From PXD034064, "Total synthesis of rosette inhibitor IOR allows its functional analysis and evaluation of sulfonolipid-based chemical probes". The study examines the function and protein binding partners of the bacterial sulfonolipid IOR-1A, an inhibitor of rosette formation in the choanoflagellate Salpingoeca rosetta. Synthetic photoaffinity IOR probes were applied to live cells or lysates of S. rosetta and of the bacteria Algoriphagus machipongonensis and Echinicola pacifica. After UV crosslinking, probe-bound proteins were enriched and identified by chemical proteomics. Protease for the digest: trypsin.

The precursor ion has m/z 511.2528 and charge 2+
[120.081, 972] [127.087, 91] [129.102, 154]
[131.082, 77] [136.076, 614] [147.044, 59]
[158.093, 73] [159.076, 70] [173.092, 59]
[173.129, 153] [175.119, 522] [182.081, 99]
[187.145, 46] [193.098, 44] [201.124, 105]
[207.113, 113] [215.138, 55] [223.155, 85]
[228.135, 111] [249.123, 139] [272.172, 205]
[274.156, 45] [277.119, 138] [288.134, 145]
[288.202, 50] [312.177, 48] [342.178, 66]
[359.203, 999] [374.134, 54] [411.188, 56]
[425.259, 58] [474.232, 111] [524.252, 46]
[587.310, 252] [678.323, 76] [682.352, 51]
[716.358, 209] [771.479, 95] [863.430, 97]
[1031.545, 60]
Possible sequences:
#1 ASFELDPSR [99%]
Modified residues: none; Molecular formula: C44H68N12O16; Precursor error: +3.3 ppm; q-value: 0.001; Protein match: Ras GTPase-activating protein 1-like (PTSG_00450, F2TWI5); Protein positions: 703-711; Organism: Salpingoeca rosetta
Explained peaks:
120.081	Imm-F
131.082	a2
158.093	y1-NH3
159.076	b2
175.119	y1
249.123	internal FE-CO
277.119	internal FE
288.134	b3-H2O
342.178	y3-NH3
359.203	y3
474.232	y4
587.310	y5
716.358	y6
863.430	y7